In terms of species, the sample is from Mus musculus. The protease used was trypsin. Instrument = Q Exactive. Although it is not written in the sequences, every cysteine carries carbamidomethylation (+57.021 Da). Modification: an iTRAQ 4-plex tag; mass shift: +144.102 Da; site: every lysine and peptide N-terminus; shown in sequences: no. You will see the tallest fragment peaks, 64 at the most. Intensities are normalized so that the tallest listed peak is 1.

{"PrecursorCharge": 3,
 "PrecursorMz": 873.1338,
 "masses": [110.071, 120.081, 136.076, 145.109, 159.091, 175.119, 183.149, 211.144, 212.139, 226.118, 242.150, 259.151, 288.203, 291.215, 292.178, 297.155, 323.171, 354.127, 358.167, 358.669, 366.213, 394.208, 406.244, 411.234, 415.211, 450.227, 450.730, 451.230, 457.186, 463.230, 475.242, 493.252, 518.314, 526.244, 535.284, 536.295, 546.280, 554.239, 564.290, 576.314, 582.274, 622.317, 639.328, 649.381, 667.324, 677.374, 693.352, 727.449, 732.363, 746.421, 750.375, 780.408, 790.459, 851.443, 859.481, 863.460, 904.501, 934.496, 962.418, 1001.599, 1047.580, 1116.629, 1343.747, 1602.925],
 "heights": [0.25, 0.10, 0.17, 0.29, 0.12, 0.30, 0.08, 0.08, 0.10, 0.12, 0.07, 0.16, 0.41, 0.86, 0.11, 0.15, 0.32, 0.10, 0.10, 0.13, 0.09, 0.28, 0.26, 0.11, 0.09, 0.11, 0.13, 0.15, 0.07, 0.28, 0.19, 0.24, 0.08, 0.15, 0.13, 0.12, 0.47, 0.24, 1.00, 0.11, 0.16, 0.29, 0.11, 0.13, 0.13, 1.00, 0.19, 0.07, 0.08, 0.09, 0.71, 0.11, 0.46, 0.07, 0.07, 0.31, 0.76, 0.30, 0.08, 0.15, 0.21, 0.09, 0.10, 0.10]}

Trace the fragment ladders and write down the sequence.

Precursor at m/z 873.1338 and 3+, hence neutral mass 2616.380 Da.

From a start of water plus a proton (19.018), the y ions read from the C-terminal end:
y1 291.215: +272.197 = K(+144.10)
y2 406.244: +115.029 = D
y3 535.284: +129.040 = E
y4 622.317: +87.033 = S
y5 693.352: +71.035 = A
y6 750.375: +57.023 = G
y7 863.460: +113.085 = L/I
y8 934.496: +71.036 = A
y9 1047.580: +113.084 = L/I
Spacing between the final y ion and MH+: 1569.81 = an unassigned stretch

The b ladder begins at 1.007 (a proton) and is read from the N-terminus:
b1 259.151: +258.144 = N with the terminal +144.10
b3 493.252: +234.101 = a mass that would fit A + Y, or F + S, or H + P
b4 564.290: +71.038 = A
b5 677.374: +113.084 = L/I
b6 790.459: +113.085 = L/I
b7 904.501: +114.042 = N

Given the precursor mass, the b ion at 904.501 and the y ion at 1047.580 break bonds that are 666.31 apart: an unassigned stretch

Result: N<234.101>ALLN<666.31>LALGASEDK, incomplete where a mass is shown. I and L are not distinguished.

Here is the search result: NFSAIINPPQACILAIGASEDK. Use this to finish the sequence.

- FS: calculated 234.100, observed 234.101
- PPQAC(cam)I: calculated 666.316, observed 666.31
Whole peptide: calculated 2616.383 Da, measured 2616.380.

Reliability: 99%
Marked peaks:
120.081 F immonium
145.109 whole tag
226.118 int(PQ)
242.150 int(AIG)
259.151 b1
291.215 y1
297.155 int(PQA)
323.171 int(PPQ)
394.208 int(PPQA)
406.244 y2
457.186 int(PQAC)
475.242 b3-H2O
493.252 b3
535.284 y3
536.295 a4
546.280 b4-H2O
554.239 int(PPQAC)
564.290 b4
622.317 y4
649.381 a5
667.324 int(PPQACI)
677.374 b5
693.352 y5
732.363 y6-H2O
750.375 y6
790.459 b6
863.460 y7
904.501 b7
934.496 y8
1047.580 y9